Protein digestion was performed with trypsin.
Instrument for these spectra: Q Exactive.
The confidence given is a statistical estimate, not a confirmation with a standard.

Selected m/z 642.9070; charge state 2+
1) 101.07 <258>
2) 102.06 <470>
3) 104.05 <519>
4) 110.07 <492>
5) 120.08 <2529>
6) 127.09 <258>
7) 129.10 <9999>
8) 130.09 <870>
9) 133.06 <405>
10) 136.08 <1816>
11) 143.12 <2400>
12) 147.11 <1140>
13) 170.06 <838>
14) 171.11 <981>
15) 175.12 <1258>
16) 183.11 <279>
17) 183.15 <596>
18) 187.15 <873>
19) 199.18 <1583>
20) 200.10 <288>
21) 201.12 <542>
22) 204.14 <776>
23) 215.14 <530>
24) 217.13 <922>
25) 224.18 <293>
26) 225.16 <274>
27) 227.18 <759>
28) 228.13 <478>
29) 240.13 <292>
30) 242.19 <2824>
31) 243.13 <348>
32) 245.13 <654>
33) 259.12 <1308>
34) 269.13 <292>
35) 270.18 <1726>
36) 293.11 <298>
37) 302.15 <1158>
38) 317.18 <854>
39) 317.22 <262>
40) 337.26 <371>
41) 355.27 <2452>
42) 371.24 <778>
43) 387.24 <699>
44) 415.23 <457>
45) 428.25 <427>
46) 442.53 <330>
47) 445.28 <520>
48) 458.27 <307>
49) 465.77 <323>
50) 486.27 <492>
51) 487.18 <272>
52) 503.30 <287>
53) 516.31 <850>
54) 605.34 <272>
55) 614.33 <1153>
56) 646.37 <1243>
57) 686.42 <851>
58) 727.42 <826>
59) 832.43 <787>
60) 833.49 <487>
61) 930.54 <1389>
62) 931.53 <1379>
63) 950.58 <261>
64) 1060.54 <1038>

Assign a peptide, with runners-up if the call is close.
* LKIPFGIAQIGK 0.99

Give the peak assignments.
129.10: y1-H2O+
242.19: b2+
120.08: immonium F
355.27: b3+
930.54: y9+
302.15: internal PFG
614.33: internal PFGIAQ
147.11: y1+
130.09: y1-NH3+
686.42: y7+
516.31: y5+
204.14: y2+
445.28: y4+
486.27: internal PFGIA
833.49: y8+
415.23: internal IPFG
428.25: y4-NH3+
337.26: b3-H2O+
465.77: y9++
224.18: b2-H2O+
225.16: b2-NH3+
317.22: y3+
950.58: b9-H2O+
101.07: immonium Q

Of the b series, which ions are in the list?
b2 and b3.

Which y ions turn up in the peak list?
y1, y2, y3, y4, y5, y7, y8 and y9.